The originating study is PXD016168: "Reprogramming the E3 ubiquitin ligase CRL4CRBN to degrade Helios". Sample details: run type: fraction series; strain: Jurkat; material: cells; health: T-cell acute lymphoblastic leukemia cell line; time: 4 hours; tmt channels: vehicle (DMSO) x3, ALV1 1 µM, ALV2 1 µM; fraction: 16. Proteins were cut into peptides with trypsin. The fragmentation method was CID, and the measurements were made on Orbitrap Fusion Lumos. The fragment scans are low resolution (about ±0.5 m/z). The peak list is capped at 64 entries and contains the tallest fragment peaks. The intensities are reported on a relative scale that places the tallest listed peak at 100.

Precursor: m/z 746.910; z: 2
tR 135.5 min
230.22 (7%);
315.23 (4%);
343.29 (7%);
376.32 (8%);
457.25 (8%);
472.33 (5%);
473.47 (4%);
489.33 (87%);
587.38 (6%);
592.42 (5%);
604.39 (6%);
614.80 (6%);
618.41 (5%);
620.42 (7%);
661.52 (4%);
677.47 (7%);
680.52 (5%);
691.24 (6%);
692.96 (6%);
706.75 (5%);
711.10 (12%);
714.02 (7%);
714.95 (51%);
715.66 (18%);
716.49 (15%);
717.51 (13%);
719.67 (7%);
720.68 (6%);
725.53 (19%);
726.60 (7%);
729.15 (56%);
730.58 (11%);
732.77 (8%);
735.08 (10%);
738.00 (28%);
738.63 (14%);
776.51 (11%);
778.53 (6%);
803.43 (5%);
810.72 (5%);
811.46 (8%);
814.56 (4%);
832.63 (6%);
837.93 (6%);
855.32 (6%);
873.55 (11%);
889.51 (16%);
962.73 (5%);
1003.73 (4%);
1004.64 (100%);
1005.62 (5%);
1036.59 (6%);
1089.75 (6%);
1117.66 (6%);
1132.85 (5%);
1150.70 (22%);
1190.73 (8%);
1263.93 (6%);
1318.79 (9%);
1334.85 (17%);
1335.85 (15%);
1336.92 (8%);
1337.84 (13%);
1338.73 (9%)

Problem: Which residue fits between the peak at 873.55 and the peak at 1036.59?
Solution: gap=163.04; residue=tyrosine (Y); residue mass=163.06

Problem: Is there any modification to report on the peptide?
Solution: Yes - a TMT 6/10/11-plex tag on the N-terminus.

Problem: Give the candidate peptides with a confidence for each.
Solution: [+229.1629]-INYGVLDWQR
Reliability: 99%

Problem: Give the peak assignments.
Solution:
a1: 315.23
b1: 343.29
b2: 457.25
y3-NH3: 472.33
y3: 489.33
y4-NH3: 587.38
a3: 592.42
y4: 604.39
b3: 620.42
b4: 677.47
prec-H2O^2: 738.00
b5: 776.51
y7: 873.55
b6: 889.51
b7: 1004.64
b7 M+1: 1005.62
y8: 1036.59
y9: 1150.70
b8: 1190.73
b9: 1318.79

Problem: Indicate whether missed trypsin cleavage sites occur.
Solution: There are none.

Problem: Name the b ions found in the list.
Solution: b1, b2, b3, b4, b5, b6, b7, b8 and b9.

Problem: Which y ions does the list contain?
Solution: y3, y4, y7, y8 and y9.